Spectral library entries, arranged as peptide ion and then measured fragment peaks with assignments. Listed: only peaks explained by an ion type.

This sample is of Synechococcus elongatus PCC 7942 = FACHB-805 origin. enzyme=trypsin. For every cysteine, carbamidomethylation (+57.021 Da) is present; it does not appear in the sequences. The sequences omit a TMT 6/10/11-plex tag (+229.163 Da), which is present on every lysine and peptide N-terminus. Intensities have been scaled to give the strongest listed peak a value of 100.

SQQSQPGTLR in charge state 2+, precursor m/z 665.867
175.119/65 y1
230.171/100 whole tag
289.207/18 a1
317.202/21 b1
526.298/32 y5-NH3
543.326/32 y5
573.320/19 b3
656.862/29 p-H2O++
657.354/19 p-NH3++
660.351/40 b4
760.415/21 a5
788.412/56 b5
1014.529/18 y9
How sure: 0.99

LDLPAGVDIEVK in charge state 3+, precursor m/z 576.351
141.102/4 int(PA-CO)
157.097/13 int(GV)
169.097/5 int(PA)
201.124/36 int(DL-CO)
215.103/4 int(VD)
215.139/5 int(IE-CO)
226.119/7 int(PAG)
229.119/8 int(DL)
230.170/61 whole tag
238.176/1 y2++
243.134/5 int(IE)
272.124/10 int(GVD)
315.260/5 a1
325.187/1 int(PAGV)
343.161/2 int(AGVD)
343.254/9 b1
358.160/3 int(DIE)
359.249/2 y1-NH3
376.276/86 y1
440.214/7 int(PAGVD)
457.229/1 int(VDIE)
457.280/2 y6-H2O++
457.334/1 y2-H2O
458.281/80 b2
475.344/80 y2
543.371/8 a3
571.366/100 b3
586.377/11 y3-H2O
604.387/70 y3
668.418/9 b4
711.461/7 a5
717.471/12 y4
739.455/29 b5
768.480/3 a6
796.477/65 b6
814.488/1 y5-H2O
832.498/15 y5
867.549/4 a7
895.546/7 b7
1010.573/44 b8
How sure: 0.99

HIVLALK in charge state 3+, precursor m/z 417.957
110.072/12 imm(H)
184.118/3 b1++
230.170/100 whole tag
240.660/9 b2++
245.181/26 y2++
290.195/4 b3++
339.234/13 a1
367.229/84 b1
376.276/41 y1
452.318/6 a2
480.313/51 b2
489.360/34 y2
551.387/3 a3
560.397/30 y3
579.382/25 b3
673.481/13 y4
692.465/5 b4
How sure: 0.99

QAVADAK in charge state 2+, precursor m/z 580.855
230.170/100 whole tag
330.234/10 a1
358.229/23 b1
376.276/13 y1
401.271/5 a2
429.266/24 b2
447.314/42 y2
500.339/6 a3
528.335/17 b3
562.341/8 y3
572.346/5 p-NH3++
599.370/6 b4
633.377/13 y4
714.398/22 b5
732.446/9 y5
785.434/5 b6
803.484/11 y6
How sure: 0.99

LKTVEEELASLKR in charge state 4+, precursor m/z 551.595
112.087/6 imm(R-NH3)
158.093/6 y1-NH3
175.119/52 y1
230.170/100 whole tag
315.260/9 a1
343.255/14 b1
350.760/7 b2++
401.284/20 b3++
450.818/12 b4++
458.811/28 y6++
515.339/24 b5++
523.335/11 y7++
547.093/8 p-H2O++++
547.344/11 p-NH3++++
547.595/8 p-NH3++++ 13C
558.381/5 int(KTV)
579.861/33 b6++
587.853/12 y8++
621.044/10 y12+++
628.437/7 y3-NH3
644.382/56 b7++
652.376/14 y9++
700.924/19 b8++
701.909/8 y10++
715.466/12 y4-NH3
732.494/4 y4
736.441/8 b9++
752.431/7 y11++
770.953/5 b10-H2O++
786.503/10 y5-NH3
803.532/7 y5
1174.702/4 y8
1303.743/4 y9
How sure: 0.99

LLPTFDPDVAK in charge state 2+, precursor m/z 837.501
120.081/16 imm(F)
230.170/100 whole tag
312.156/3 int(PDV)
315.260/27 a1
343.255/70 b1
376.276/26 y1
428.344/11 a2
447.313/14 y2
456.339/43 b2
461.203/10 int(PTFD)
546.382/18 y3
654.438/2 b4
661.408/2 y4
673.282/2 int(PTFDPD)
758.461/50 y5
873.490/5 y6
916.535/11 b6
917.537/11 b6 13C
1020.558/2 y7
1021.560/2 y7 13C
1121.601/4 y8
1128.609/3 b8
1218.657/11 y9
1219.661/15 y9 13C
How sure: 0.99